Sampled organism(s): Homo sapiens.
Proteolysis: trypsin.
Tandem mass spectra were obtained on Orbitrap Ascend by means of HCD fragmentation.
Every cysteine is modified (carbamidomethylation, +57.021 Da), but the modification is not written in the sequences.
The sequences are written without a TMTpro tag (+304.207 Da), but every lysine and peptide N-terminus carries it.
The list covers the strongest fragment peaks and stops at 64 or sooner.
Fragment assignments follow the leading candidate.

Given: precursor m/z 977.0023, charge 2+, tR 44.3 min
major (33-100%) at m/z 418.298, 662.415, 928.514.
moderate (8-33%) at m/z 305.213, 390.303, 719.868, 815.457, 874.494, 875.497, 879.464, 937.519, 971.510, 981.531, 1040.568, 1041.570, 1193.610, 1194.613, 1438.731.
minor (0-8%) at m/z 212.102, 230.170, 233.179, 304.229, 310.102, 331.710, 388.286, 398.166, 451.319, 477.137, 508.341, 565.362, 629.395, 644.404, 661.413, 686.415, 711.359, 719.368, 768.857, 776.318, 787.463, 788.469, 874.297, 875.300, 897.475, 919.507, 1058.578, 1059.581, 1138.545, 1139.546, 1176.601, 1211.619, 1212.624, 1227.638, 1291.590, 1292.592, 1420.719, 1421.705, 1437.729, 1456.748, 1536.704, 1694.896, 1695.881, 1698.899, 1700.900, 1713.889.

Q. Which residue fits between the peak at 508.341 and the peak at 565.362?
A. With a residue mass of 57.021, glycine (G) matches the gap of 57.021.

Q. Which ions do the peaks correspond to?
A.
451.319,y1 +K
508.341,y2 +G
565.362,y3 +G
662.415,y4 +P
874.494,y6 +PD
1138.545,y8 +PS[Phospho]
418.298,b1 +L
629.395,b3 +PN
686.415,b4 +G
815.457,b5 +E
1291.590,b9
644.404,y4-H2O
1040.568,y8-H3PO4
1437.729,y12-H3PO4
719.368,y12-H3PO4 2+
981.531,b7-H3PO4
1193.610,b9-H3PO4
390.303,a1
787.463,a5
212.102,internal-PN
398.166,internal-PNGE
477.137,internal-PS[Phospho]PD
305.213,tag ion
788.469,a5 isotope
875.497,y6 isotope
1139.546,y8 isotope

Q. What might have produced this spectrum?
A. LPNGEPS[Phospho]PDPGGK - 0.99

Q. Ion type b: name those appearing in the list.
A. b1, b3, b4, b5 and b9.

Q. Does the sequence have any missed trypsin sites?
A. None.

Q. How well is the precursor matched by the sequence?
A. The calculated m/z is 977.0024, so the error is -0.1 ppm.

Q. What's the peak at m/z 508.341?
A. The peak at m/z 508.341 belongs to y2, i.e. the last 2 residues (GK), charge 1+.